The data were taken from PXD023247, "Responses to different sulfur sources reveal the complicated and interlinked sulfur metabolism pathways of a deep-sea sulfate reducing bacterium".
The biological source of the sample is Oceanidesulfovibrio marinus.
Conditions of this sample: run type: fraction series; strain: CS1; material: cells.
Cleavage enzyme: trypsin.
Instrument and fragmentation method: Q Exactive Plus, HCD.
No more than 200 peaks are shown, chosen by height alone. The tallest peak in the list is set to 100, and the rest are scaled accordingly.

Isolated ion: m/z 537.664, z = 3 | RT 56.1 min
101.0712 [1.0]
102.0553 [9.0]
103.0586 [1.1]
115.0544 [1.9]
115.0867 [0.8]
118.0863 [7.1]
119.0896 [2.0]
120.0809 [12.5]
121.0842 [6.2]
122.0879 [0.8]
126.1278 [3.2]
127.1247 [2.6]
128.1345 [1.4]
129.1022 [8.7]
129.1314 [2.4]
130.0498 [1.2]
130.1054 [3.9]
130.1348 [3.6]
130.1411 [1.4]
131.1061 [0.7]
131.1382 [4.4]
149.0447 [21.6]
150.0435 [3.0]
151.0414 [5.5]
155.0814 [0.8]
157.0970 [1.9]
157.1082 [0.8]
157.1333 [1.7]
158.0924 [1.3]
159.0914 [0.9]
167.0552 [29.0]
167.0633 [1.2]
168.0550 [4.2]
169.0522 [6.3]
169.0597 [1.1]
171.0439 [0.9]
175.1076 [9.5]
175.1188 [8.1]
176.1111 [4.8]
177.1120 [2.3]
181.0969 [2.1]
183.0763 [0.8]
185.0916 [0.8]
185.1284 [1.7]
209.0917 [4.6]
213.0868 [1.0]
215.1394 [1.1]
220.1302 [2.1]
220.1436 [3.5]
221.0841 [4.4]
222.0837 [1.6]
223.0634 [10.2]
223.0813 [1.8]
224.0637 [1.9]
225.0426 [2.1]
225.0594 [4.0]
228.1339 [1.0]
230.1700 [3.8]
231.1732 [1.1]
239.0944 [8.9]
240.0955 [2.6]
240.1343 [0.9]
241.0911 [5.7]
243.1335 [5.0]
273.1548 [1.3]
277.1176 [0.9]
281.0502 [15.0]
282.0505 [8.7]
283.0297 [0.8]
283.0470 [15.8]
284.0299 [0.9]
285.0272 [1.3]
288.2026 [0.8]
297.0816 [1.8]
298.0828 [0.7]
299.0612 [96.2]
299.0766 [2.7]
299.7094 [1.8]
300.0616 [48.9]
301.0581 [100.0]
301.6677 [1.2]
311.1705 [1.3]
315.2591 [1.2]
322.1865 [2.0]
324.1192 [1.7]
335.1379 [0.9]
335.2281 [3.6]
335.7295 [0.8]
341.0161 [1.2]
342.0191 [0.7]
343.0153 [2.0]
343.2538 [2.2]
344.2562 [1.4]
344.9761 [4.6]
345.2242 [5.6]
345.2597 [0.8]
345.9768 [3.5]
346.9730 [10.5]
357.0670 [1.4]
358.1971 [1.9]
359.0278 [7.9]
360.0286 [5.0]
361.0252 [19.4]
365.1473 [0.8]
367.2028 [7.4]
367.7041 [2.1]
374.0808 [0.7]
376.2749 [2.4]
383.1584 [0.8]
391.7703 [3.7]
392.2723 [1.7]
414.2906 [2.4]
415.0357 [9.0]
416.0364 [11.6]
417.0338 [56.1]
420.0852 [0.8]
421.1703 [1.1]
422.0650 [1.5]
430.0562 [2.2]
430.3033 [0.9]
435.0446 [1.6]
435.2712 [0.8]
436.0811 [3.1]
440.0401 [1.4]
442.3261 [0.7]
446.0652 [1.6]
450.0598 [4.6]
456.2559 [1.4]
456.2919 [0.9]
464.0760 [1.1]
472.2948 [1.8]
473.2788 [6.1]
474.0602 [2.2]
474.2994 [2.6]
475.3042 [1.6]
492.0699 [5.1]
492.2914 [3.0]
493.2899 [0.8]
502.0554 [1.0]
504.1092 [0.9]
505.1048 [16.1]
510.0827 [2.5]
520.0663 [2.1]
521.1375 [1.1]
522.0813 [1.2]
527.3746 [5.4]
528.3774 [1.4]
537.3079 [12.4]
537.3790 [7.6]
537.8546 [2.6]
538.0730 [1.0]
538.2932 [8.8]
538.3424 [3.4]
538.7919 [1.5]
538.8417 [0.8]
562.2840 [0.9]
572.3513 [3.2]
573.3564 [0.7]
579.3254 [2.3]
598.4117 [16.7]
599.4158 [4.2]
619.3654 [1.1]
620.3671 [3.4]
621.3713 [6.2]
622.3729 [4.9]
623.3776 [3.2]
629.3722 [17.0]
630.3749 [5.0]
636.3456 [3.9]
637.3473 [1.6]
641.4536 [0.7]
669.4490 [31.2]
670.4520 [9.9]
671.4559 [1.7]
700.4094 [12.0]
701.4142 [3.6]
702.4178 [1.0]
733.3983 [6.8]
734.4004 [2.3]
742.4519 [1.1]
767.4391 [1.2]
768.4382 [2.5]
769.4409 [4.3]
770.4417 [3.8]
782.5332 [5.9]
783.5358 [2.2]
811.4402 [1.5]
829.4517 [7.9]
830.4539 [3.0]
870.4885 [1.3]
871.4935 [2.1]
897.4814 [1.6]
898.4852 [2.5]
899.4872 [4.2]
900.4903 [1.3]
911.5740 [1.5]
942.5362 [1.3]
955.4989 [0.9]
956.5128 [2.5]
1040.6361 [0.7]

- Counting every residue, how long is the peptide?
  The peptide is 14 residues long.

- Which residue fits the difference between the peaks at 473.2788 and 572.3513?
  gap=99.0725; residue=valine (V); residue mass=99.0684

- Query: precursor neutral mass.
  That works out to 1609.970 Da: (m/z − 1.00728) × 3.

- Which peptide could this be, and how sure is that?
  - [TMT6plex]-LALAALEAGVQGLR | very high, 99%

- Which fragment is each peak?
    101.0712 imm(Q)
  102.0553 imm(E)
  103.0586 imm(E) isotope
  126.1278 tag reporter
  127.1247 tag reporter
  128.1345 tag reporter
  129.1314 tag reporter
  130.1348 tag reporter
  130.1411 tag reporter
  131.1382 tag reporter
  157.1082 y1-H2O
  158.0924 y1-NH3
  175.1188 y1
  230.1700 intact tag
  231.1732 intact tag isotope
  288.2026 y2
  315.2591 a1
  343.2538 b1
  345.2242 y3
  414.2906 b2
  456.2559 y4-NH3
  473.2788 y4
  527.3746 b3
  528.3774 b3 isotope
  572.3513 y5
  573.3564 y5 isotope
  598.4117 b4
  599.4158 b4 isotope
  629.3722 y6
  630.3749 y6 isotope
  641.4536 a5
  669.4490 b5
  670.4520 b5 isotope
  671.4559 b5 2nd isotope
  700.4094 y7
  701.4142 y7 isotope
  702.4178 y7 2nd isotope
  782.5332 b6
  783.5358 b6 isotope
  811.4402 y8-H2O
  829.4517 y8
  830.4539 y8 isotope
  911.5740 b7
  942.5362 y9